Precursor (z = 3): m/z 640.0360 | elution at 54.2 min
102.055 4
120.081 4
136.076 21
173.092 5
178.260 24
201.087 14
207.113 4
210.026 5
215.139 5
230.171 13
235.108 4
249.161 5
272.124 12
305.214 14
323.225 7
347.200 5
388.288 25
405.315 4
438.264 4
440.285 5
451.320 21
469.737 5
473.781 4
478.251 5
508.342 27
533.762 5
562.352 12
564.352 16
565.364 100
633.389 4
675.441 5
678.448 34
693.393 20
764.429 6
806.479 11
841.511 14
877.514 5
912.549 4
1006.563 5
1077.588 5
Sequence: MK(+304.21)EIAEAYLGGK(+304.21) (99%)
Mods: a TMTpro tag on K2 and a TMTpro tag on K12 | Elemental formula: C74[13C]14H146N16[15N]4O24S | Theoretical neutral mass: 1917.0891 Da | Mass error: -1.5 ppm | Explained intensity: 74% | Bond coverage: 10 of 11 | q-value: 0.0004
Peak identities:
102.06,Imm-E
136.08,Imm-Y
173.09,internal-AE-CO
201.09,internal-AE
207.11,internal-AY-CO
235.11,internal-AY
272.12,internal-AEA
305.21,intact tag
347.20,b3(2+)
451.32,y1
508.34,y2
562.35,internal-K(+304.21)E
564.35,b2
565.36,y3
675.44,internal-K(+304.21)EI
678.45,y4
693.39,b3
806.48,b4
841.51,y5
877.51,b5
912.55,y6
1006.56,b6
1077.59,b7

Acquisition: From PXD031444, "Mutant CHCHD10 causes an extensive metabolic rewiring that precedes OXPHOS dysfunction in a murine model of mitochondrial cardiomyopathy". Origin (species): Mus musculus. Experimental condition: material: heart. enzyme=trypsin. The spectra come from Orbitrap Fusion Lumos, and fragmentation was by HCD.